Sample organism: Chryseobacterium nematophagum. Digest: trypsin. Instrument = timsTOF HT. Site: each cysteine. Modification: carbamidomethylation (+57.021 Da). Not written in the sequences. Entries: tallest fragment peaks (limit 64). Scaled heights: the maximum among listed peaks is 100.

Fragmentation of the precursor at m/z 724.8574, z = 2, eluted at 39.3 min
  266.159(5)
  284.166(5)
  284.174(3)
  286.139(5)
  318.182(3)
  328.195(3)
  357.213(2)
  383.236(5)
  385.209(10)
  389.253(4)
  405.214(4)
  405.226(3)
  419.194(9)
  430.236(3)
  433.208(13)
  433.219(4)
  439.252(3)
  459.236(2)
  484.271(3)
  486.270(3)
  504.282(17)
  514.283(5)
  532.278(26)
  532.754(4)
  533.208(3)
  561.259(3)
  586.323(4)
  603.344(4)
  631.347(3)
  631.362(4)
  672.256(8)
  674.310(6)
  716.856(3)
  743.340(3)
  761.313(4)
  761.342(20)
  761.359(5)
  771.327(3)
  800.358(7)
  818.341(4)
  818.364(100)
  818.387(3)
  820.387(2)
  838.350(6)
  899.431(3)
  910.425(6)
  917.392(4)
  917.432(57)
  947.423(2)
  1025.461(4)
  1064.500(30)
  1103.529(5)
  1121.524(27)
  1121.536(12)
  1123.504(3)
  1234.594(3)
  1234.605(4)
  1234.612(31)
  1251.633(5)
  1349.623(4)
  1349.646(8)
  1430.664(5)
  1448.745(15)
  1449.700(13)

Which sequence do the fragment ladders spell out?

The neutral mass is 1447.700 Da for the 2+ precursor at m/z 724.8574.

The y series goes from the C-terminus, and its starting value is water plus a proton (19.018):
y2 284.174: +265.156 = a gap, perhaps H + K
y3 383.236: +99.062 = V
y4 514.283: +131.047 = M
y5 674.310: +160.027 = C(+57.02)
y6 761.342: +87.032 = S
y7 818.364: +57.022 = G
y8 917.432: +99.068 = V
y9 1064.500: +147.068 = F
y10 1121.524: +57.024 = G
y11 1234.605: +113.081 = L/I
y12 1349.623: +115.018 = D
Gap from the last y ion to MH+: 99.08 = V

Start at 1.007 (a proton) and follow the b series from the N-terminus:
b 385.209: +384.202 = a gap of unknown composition
b 532.278: +147.069 = F
b 631.347: +99.069 = V

These steps get as far as VDLGFVGSCMV[265.156], leaving the gaps open. Leu and Ile weigh the same, so both are written L.

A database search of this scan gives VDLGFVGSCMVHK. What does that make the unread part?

HK accounts for the 265.156 gap (calc. 265.154).
The whole peptide comes to 1447.695 Da, against 1447.700 measured.

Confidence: almost certain
Peaks accounted for: 818.364 y7 | 917.432 y8 | 1064.500 y9 | 1121.524 y10 | 532.278 b5 | 761.342 y6 | 504.282 a5 | 433.208 int(DLGF) | 385.209 b4 | 800.358 y7-18 | 674.310 y5 | 286.139 int(DLG) | 1103.529 y10-18 | 514.283 y4 | 266.159 y2-18 | 383.236 y3 | 1234.605 y11 | 532.754 y9^2 | 1349.623 y12 | 561.259 y10^2 | 284.174 y2 | 318.182 int(LGF) | 899.431 y8-18 | 631.347 b6 | 743.340 y6-18 | 357.213 a4